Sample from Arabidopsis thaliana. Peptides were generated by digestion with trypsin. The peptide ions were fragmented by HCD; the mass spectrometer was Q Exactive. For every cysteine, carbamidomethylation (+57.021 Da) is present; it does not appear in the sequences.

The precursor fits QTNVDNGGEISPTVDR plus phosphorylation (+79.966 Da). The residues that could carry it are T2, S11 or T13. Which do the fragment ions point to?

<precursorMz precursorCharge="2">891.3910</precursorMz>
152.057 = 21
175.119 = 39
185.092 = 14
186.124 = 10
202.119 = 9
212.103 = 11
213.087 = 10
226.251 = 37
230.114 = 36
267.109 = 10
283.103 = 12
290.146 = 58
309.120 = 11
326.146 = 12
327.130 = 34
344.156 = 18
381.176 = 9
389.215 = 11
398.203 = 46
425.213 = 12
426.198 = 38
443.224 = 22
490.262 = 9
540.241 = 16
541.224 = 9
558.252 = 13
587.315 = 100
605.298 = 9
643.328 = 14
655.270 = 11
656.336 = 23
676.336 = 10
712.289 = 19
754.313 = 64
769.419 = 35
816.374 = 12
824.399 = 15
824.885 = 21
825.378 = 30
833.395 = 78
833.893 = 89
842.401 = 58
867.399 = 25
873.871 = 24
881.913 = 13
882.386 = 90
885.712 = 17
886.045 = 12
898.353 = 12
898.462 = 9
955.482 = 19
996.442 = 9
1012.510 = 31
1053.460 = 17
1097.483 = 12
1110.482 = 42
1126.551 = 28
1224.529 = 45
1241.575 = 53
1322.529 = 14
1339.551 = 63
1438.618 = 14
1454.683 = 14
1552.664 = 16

The signal assigned to y_4 at 490.262 and y_5 at 587.315 is compatible with S11 and not with T13. The ions y_6 at 754.313, y_11 at 1224.529 and y_12 at 1339.551 fit S11 and not T2. So it is S11: QTNVDNGGEIS(+79.97)PTVDR.

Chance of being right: 0.99
Assignments: {"y_1": 175.12, "a_2": 202.12, "b_2-H2O": 212.10, "b_2-NH3": 213.09, "b_2": 230.11, "y_2": 290.15, "b_3-H2O": 326.15, "b_3-NH3": 327.13, "b_3": 344.16, "y_3": 389.22, "b_4-H2O": 425.21, "b_4-NH3": 426.20, "b_4": 443.22, "y_4": 490.26, "b_5-H2O": 540.24, "b_5-NH3": 541.22, "b_5": 558.25, "y_5": 587.32, "b_6-NH3": 655.27, "y_6-H3PO4": 656.34, "b_7-NH3": 712.29, "y_6": 754.31, "y_7-H3PO4": 769.42, "prec-H3PO4(2+)": 842.40, "y_7": 867.40, "prec-H2O(2+)": 882.39, "b_9-NH3": 898.35, "y_8-H3PO4": 898.46, "y_9-H3PO4": 955.48, "y_8": 996.44, "y_10-H3PO4": 1012.51, "y_9": 1053.46, "b_11-H3PO4": 1097.48, "y_10": 1110.48, "y_11-H3PO4": 1126.55, "y_11": 1224.53, "y_12-H3PO4": 1241.58, "y_12-NH3": 1322.53, "y_12": 1339.55, "y_13": 1438.62, "y_14-H3PO4": 1454.68, "y_14": 1552.66}